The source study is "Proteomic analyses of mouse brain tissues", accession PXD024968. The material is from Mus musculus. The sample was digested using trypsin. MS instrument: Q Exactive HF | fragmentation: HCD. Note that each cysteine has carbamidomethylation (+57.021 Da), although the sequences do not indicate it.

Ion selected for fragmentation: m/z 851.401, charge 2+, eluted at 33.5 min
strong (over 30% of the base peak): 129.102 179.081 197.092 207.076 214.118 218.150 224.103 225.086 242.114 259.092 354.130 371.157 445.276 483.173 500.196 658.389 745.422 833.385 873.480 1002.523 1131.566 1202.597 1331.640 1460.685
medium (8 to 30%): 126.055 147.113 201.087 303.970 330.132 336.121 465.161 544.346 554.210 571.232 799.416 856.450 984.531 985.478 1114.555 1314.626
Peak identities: no assignments
Possible identities: no confident match
Observed mass: 1700.787 Da